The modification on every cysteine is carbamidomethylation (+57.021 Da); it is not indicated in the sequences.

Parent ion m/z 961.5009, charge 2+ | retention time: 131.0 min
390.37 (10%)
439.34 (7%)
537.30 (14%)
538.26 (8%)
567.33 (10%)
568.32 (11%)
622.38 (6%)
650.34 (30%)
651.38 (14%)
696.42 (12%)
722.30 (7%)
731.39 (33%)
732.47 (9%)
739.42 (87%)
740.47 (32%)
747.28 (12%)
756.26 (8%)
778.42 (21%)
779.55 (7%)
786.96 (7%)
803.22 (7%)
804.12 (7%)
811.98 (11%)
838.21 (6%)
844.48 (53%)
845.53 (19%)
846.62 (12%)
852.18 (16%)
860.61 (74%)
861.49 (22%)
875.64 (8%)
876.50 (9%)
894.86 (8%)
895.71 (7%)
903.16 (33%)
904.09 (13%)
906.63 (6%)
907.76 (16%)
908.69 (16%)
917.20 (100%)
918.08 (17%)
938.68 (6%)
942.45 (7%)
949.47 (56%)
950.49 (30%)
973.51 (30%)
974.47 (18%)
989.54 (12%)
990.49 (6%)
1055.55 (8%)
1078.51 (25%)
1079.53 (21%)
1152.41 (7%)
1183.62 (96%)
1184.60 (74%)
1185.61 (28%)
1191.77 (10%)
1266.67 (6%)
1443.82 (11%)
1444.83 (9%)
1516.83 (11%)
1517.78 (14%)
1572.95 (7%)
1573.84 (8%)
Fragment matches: b15²⁺ 917.20, b10 1183.62, y6 739.42, b14²⁺ 860.61, b10 iso1 1184.60, y8 949.47, b7 844.48, b6 731.39, y6 iso1 740.47, b8 973.51, y8 iso1 950.49, y9 1078.51, y9 iso1 1079.53, b7 iso1 845.53, b8 iso1 974.47, b12 1443.82, y13 1516.83, y10 1191.77, b12 iso1 1444.83, b6 iso1 732.47, b13 iso1 1573.84, b13 1572.95, b13²⁺ 786.96
Sequence: YNKPEVLEPIPYEFIA 0.99
PTMs: none
Elemental formula: C93H136N18O26
Share of listed intensity explained: 63%
Bond coverage: 9 of 15

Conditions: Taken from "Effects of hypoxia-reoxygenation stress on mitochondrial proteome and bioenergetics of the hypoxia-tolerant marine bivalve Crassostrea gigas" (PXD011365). organism=Magallana gigas. Experimental condition: material: gill mitochondria; extract: phosphoprotein-enriched mitochondrial proteins. Digestion was done with trypsin. Fragmentation method: CID. MS2 resolution: low (0.5 m/z tolerance).